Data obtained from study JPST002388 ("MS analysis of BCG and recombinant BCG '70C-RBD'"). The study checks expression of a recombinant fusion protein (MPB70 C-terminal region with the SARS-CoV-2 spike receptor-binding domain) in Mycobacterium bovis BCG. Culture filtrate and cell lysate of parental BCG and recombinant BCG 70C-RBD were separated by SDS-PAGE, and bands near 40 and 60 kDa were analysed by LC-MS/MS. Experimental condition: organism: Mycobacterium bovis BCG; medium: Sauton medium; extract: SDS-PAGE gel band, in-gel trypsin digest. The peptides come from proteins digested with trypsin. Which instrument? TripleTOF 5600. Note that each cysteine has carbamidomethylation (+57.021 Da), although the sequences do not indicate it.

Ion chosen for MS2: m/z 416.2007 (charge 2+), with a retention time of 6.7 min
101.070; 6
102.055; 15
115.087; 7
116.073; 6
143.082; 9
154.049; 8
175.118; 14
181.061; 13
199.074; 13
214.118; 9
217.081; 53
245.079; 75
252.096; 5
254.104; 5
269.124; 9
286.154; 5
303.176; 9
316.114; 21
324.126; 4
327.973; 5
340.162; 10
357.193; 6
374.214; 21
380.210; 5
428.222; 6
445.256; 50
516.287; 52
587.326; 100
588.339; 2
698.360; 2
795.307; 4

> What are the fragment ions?
175.118 [y1 +R], 303.176 [y2 +Q], 374.214 [y3 +A], 445.256 [y4 +A], 516.287 [y5 +A], 587.326 [y6 +A], 245.079 [b2 +DE], 316.114 [b3 +A], 286.154 [y2-NH3], 357.193 [y3-NH3], 428.222 [y4-NH3], 698.360 [y7-H2O], 217.081 [a2], 115.087 [internal AA-CO], 143.082 [internal AA], 214.118 [internal AAA], 101.070 [imm. Q], 102.055 [imm. E]

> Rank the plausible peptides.
- DEAAAAQR (confidence 0.99)

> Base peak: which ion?
The ion y6 accounts for m/z 587.326: the last 6 residues (AAAAQR), charge 1+.

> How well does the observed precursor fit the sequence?
From the calculated m/z, 416.2014, an error of -1.7 ppm follows.